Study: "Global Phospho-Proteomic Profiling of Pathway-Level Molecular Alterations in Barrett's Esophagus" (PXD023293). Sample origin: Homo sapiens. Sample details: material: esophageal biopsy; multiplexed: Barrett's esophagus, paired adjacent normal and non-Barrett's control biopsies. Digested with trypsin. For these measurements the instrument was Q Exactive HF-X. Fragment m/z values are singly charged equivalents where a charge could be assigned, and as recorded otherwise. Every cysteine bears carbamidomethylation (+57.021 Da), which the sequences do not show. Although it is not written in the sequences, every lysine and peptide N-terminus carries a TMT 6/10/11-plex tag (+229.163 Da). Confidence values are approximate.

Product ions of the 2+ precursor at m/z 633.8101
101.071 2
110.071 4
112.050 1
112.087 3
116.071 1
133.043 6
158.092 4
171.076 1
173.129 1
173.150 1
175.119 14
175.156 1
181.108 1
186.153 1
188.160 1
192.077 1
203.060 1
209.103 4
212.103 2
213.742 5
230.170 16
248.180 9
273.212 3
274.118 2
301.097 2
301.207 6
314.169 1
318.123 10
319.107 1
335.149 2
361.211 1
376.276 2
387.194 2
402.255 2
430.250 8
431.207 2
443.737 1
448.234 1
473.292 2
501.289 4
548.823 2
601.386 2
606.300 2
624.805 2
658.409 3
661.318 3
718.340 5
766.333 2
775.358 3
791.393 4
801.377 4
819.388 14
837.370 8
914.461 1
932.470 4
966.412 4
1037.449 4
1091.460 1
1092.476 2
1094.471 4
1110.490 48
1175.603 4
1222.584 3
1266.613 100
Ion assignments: 175.119 is y1 +R; 335.149 is y2 +C; 448.234 is y3 +L; 606.300 is y5 +GT; 766.333 is y6 +C; 837.370 is y7 +A; 966.412 is y8 +E; 301.207 is b1 +A; 430.250 is b2 +E; 501.289 is b3 +A; 661.318 is b4 +C; 718.340 is b5 +G; 819.388 is b6 +T; 932.470 is b7 +L; 158.092 is y1-NH3; 318.123 is y2-NH3; 431.207 is y3-NH3; 801.377 is b6-H2O; 914.461 is b7-H2O; 273.212 is a1; 402.255 is a2; 473.292 is a3; 791.393 is a6; 624.805 is p-H2O 2+; 1266.613 is p; 301.097 is int CGT-H2O; 319.107 is int CGT; 112.087 is imm. R-NH3; 133.043 is imm. C(cam); 230.170 is cleaved tag
Matches:
1. AEACGTLCR	0.99
Mods: only the fixed ones
Chemical formula: C47[13C]4H88N15[15N]O17S2
Monoisotopic mass: 1265.6059 Da
Mass error: -0.2 ppm
Intensity explained: 65%
Bonds covered: 8 of 8
Taxon: Homo sapiens
Precursor neutral mass: 1265.606 Da
Residues whose order the peaks leave open: none